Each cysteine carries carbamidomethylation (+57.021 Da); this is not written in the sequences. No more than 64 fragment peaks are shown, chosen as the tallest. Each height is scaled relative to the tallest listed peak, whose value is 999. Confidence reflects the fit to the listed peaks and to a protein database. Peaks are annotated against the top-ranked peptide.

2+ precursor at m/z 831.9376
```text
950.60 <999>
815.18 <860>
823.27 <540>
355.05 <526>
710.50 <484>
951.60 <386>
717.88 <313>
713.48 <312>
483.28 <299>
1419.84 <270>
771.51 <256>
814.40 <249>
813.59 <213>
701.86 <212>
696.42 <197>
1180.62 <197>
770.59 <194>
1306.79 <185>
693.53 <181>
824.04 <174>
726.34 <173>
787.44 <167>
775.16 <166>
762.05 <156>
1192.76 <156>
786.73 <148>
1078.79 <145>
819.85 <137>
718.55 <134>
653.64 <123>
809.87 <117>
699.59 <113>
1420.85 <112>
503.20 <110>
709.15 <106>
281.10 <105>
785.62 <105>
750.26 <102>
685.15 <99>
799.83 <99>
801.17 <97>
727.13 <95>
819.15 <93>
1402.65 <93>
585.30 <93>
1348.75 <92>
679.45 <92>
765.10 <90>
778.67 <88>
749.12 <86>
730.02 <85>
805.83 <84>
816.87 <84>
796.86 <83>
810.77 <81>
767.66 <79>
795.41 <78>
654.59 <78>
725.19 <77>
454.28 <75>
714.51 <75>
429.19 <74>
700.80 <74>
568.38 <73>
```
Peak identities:
483.28: y5
950.60: y9
1078.79: y10
1192.76: y11
1306.79: y12
717.88: y13^2
775.16: y14^2
585.30: b5
713.48: b6
1180.62: b10
1348.75: b12
1419.84: b13
710.50: b13^2
454.28: b4-NH3
568.38: b5-NH3
696.42: b6-NH3
823.27: precursor-H2O^2
714.51: b6+i
951.60: y9+i
1420.85: b13+i
Possible sequences:
- NNKNNKPQNQPAAPK, probability 0.99
Modified residues: none
Precursor mass error: +0.5 ppm
Intensity explained: 44%
Bonds covered: 9 of 14
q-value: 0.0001
From protein: Translation initiation factor IF-2 (infB, P65133)
Precursor neutral mass: 1661.861 Da

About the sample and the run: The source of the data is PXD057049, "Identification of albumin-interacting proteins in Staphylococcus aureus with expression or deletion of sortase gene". The sample was prepared from Staphylococcus aureus. The sample: genotype: wild type; treatment: albumin bait; extract: albumin pull-down. Protease for the digest: trypsin. Spectra from LTQ Orbitrap Elite, fragmentation method CID. Low-resolution MS/MS; allow 0.5 m/z on fragment masses.